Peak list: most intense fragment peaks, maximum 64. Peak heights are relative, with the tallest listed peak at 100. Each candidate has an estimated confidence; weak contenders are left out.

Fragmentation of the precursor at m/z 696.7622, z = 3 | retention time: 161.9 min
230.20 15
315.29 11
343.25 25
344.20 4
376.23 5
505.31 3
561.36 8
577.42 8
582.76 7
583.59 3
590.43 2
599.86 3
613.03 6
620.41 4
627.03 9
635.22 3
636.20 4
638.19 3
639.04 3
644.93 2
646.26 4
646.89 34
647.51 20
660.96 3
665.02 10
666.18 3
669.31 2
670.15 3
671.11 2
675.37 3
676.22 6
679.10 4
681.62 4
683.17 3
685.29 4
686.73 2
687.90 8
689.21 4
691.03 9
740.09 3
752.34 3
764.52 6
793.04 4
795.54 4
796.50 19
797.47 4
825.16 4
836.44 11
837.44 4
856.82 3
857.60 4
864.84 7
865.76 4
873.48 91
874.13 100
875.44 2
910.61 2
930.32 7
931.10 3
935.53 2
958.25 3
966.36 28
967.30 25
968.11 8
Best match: (+229.16)-IPGLADK(+229.16)VFQGQK(+229.16)
Posterior probability: 0.99
Intensity explained: 40%
Cleavages seen: 9 of 12
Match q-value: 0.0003
Order not fixed by the main ion series: G3-L4, A5-D6, F9-Q10
Fragment ions: [(376.23, "y1"), (561.36, "y3"), (836.44, "y5"), (935.53, "y6"), (646.89, "y7²⁺"), (740.09, "y9²⁺"), (825.16, "y11²⁺"), (873.48, "y12²⁺"), (343.25, "b1"), (627.03, "b8²⁺"), (764.52, "b10²⁺"), (793.04, "b11²⁺"), (315.29, "a1"), (796.50, "b6 or y10²⁺"), (691.03, "parent-H2O³⁺"), (837.44, "y5 iso1")]

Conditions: In terms of species, the sample is from Rattus norvegicus. Conditions of this sample: strain: Han Wistar (RjHan:WI); time: 12 weeks on diet; diet: CDAA and CSAA animals mixed in one TMT plex. Proteins were cut into peptides with trypsin. Acquired on Orbitrap Fusion Lumos with CID. Fragment masses are of low resolution, good to about 0.5 m/z.